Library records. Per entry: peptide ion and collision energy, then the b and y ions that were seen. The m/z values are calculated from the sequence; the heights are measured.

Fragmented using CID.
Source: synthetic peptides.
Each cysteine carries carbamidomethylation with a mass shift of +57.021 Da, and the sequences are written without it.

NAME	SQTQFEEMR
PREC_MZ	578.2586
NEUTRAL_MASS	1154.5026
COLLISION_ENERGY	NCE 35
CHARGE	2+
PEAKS
940.419 999 "y7", 711.313 397 "y5", 839.372 369 "y6", 216.098 305 "b2", 564.245 244 "y4"
435.202 156 "y3", 306.159 116 "y2", 445.204 104 "b4", 470.713 101 "y7 2+", 317.146 86 "b3"
981.398 69 "b8", 592.273 65 "b5", 721.315 65 "b6", 850.358 62 "b7", 534.743 51 "y8 2+"
175.119 26 "y1", 420.189 17 "y6 2+", 356.160 4 "y5 2+", 1068.478 1 "y8"

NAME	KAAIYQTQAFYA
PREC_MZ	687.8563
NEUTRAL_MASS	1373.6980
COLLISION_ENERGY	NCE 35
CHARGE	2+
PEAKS
643.332 999 "b11 2+", 1122.594 684 "b10", 253.118 251 "y2", 547.324 229 "b5", 975.526 200 "b9"
561.801 195 "b10 2+", 384.261 188 "b4", 991.452 154 "y8", 675.382 108 "b6", 904.489 92 "b8"
599.282 65 "y5", 776.430 61 "b7", 400.187 56 "y3", 828.389 51 "y7", 700.330 31 "y6"
1104.536 21 "y9", 471.224 20 "y4", 488.267 18 "b9 2+", 1246.610 7 "y11", 271.176 6 "b3"
1175.573 4 "y10", 338.195 4 "b6 2+", 200.139 3 "b2", 1285.658 1 "b11"

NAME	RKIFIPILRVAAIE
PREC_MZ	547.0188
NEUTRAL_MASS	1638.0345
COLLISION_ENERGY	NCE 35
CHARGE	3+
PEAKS
746.498 999 "b13 2+", 689.956 406 "b12 2+", 654.437 245 "b11 2+", 658.388 233 "y6", 658.440 233 "b5"
981.609 81 "y9", 981.661 81 "b8", 329.698 65 "y6 2+", 329.724 65 "b5 2+", 771.472 60 "y7"
261.145 58 "y2", 332.182 37 "y3", 569.385 27 "b9 2+", 884.556 17 "y8", 398.287 16 "b3"
378.250 16 "b6 2+", 502.287 10 "y5", 755.493 9 "b6", 403.219 5 "y4", 868.577 4 "b7"
285.203 3 "b2", 386.240 3 "y7 2+", 273.182 1 "b4 2+", 677.926 1 "y12 2+", 1354.846 1 "y12"
547.850 1 "y10 2+", 1094.693 1 "y10", 1241.762 1 "y11", 621.384 1 "y11 2+"

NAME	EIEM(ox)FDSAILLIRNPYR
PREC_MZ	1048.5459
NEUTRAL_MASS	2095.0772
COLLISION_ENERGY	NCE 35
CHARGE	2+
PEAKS
658.396 999 "y11 2+", 831.432 118 "b14 2+", 862.961 118 "y14 2+", 1315.784 48 "y11", 984.025 45 "y16 2+"
789.444 38 "y13 2+", 818.463 38 "y6", 549.278 33 "y4", 435.235 30 "y3", 927.483 29 "y15 2+"
931.547 26 "y7", 939.376 22 "b8", 781.307 19 "b6", 614.880 19 "y10 2+", 961.490 19 "b16 2+"
715.909 18 "y12 2+", 1921.973 17 "b16", 705.379 16 "y5", 1661.857 13 "b14", 1547.814 12 "b13"
579.361 11 "y9 2+", 1157.715 10 "y9", 774.411 8 "b13 2+", 868.339 7 "b7", 1165.545 6 "b10"
519.212 6 "b4", 1430.811 5 "y12", 1228.752 5 "y10", 1391.713 4 "b12", 666.280 4 "b5"
1853.958 3 "y15", 338.182 3 "y2", 1758.909 3 "b15", 1577.880 1 "y13", 1052.460 1 "b9"

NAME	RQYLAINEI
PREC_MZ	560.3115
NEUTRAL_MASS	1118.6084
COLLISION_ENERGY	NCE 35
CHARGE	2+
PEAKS
494.764 999 "b8 2+", 745.436 549 "b6", 632.352 259 "b5", 375.187 217 "y3", 859.478 150 "b7"
488.271 113 "y4", 988.521 112 "b8", 430.243 51 "b7 2+", 448.230 48 "b3", 261.145 43 "y2"
373.221 27 "b6 2+", 672.393 25 "y6", 285.167 20 "b2", 835.456 12 "y7", 281.161 2 "b4 2+"
316.679 2 "b5 2+", 561.314 1 "b4", 963.515 1 "y8"

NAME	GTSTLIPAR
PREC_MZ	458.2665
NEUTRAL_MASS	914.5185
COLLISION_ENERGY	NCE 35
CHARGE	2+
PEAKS
343.209 999 "y3", 573.324 712 "b6", 569.377 231 "y5", 379.232 218 "y7 2+", 175.119 170 "y1"
757.457 121 "y7", 670.377 72 "b7", 670.425 72 "y6", 347.156 68 "b4", 246.108 34 "b3"
246.156 34 "y2", 159.076 32 "b2", 741.414 12 "b8", 429.756 9 "y8 2+", 285.192 8 "y5 2+"
335.716 8 "y6 2+", 456.293 1 "y4"

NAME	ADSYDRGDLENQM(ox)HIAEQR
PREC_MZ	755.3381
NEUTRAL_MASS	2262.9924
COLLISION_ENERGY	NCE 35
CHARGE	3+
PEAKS
692.836 999 "y11 2+", 981.418 611 "b17 2+", 503.257 493 "y4", 881.378 373 "b15 2+", 303.178 370 "y2"
880.343 356 "b8", 571.772 352 "y9 2+", 616.341 265 "y5", 824.836 260 "b14 2+", 1122.470 234 "b10"
916.897 167 "b16 2+", 1045.448 112 "b18 2+", 432.220 105 "y3", 856.910 101 "y14 2+", 682.789 100 "b12 2+"
377.204 79 "y6 2+", 993.427 75 "b9", 708.295 73 "b6", 900.436 72 "y7", 618.760 65 "b11 2+"
450.721 65 "y7 2+", 1236.513 58 "b11", 1364.571 56 "b12", 552.194 52 "b5", 1039.471 43 "y17 2+"
1511.607 36 "b13", 636.294 33 "y10 2+", 383.162 33 "b7 2+", 514.751 30 "y8 2+", 914.424 29 "y15 2+"
561.739 27 "b10 2+", 995.955 21 "y16 2+", 1142.537 18 "y9", 1028.494 17 "y8", 497.217 13 "b9 2+"
274.103 13 "b3", 1096.985 11 "y18 2+", 765.316 10 "b7", 437.167 6 "b4", 252.132 6 "y4 2+"
1648.666 2 "b14", 1271.580 1 "y10"

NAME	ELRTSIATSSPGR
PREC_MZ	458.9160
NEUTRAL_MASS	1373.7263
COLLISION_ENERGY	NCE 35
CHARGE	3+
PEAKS
416.225 999 "y4", 329.193 749 "y3", 503.257 617 "y5", 587.315 518 "b5", 436.745 482 "b8 2+"
386.222 467 "b7 2+", 480.261 340 "b9 2+", 523.777 296 "b10 2+", 604.305 275 "y6", 700.399 240 "b6"
623.349 222 "y12 2+", 302.656 186 "y6 2+", 600.815 173 "b12 2+", 771.436 160 "b7", 175.119 157 "y1"
338.175 119 "y7 2+", 350.703 108 "b6 2+", 572.304 95 "b11 2+", 438.233 92 "y9 2+", 675.342 80 "y7"
399.235 77 "b3", 394.717 69 "y8 2+", 500.283 67 "b4", 294.161 51 "b5 2+", 243.134 45 "b2"
566.807 44 "y11 2+", 232.140 43 "y2", 200.121 37 "b3 2+", 252.132 35 "y5 2+", 165.100 30 "y3 2+"
872.484 28 "b8", 788.426 8 "y8", 959.516 5 "b9", 1046.548 3 "b10", 976.506 1 "y10"

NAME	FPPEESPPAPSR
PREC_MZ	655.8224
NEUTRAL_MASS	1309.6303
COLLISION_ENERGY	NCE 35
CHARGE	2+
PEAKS
1066.516 999 "y10", 582.288 611 "y11 2+", 533.762 464 "y10 2+", 624.346 424 "y6", 711.378 200 "y7"
600.266 123 "b5", 245.128 116 "b2", 687.298 112 "b6", 359.204 104 "y3", 840.421 103 "y8"
952.441 98 "b9", 527.294 51 "y5", 471.224 32 "b4", 969.464 31 "y9", 1049.494 16 "b10"
430.241 16 "y4", 342.181 14 "b3", 1163.569 13 "y11", 356.193 13 "y7 2+", 485.235 12 "y9 2+"
312.677 10 "y6 2+", 1136.526 9 "b11", 784.351 9 "b7", 262.151 7 "y2", 881.404 6 "b8"

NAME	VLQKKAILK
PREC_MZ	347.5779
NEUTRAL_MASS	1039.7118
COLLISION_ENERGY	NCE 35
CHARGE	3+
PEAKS
471.329 999 "y8 2+", 341.218 904 "b3", 414.787 495 "y7 2+", 334.726 164 "b6 2+", 213.160 149 "b2"
147.113 145 "y1", 444.318 141 "y4", 447.810 129 "b8 2+", 286.710 83 "y5 2+", 299.208 83 "b5 2+"
391.268 69 "b7 2+", 260.197 55 "y2", 373.281 54 "y3", 469.313 30 "b4", 572.413 29 "y5"
700.508 24 "y6", 235.160 23 "b4 2+", 187.144 21 "y3 2+", 222.663 17 "y4 2+", 597.408 9 "b5"
668.445 5 "b6", 781.529 3 "b7"

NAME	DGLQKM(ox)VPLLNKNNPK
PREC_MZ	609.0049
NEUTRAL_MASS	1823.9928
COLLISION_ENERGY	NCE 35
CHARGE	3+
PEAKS
714.389 999 "y6", 519.309 712 "y9 2+", 706.408 686 "y12 2+", 827.473 661 "y7", 788.397 607 "b7"
770.437 487 "y13 2+", 791.424 378 "b14 2+", 414.198 374 "b4", 414.240 374 "y7 2+", 1037.610 319 "y9"
472.251 302 "y4", 642.361 298 "y11 2+", 600.346 276 "y5", 443.229 260 "b8 2+", 689.329 218 "b6"
998.534 203 "b9", 568.843 189 "y10 2+", 940.557 157 "y8", 286.140 126 "b3", 542.293 125 "b5"
357.698 118 "y6 2+", 244.166 106 "y2", 358.208 102 "y3", 556.313 88 "b10 2+", 734.403 83 "b13 2+"
499.771 77 "b9 2+", 1111.618 63 "b10", 394.702 58 "b7 2+", 345.168 48 "b6 2+", 839.951 40 "b15 2+"
826.979 37 "y14 2+", 677.382 31 "b12 2+", 300.677 24 "y5 2+", 885.450 17 "b8", 855.490 15 "y15 2+"
1225.661 12 "b11", 1136.679 9 "y10", 613.334 8 "b11 2+", 173.056 3 "b2", 1283.714 3 "y11"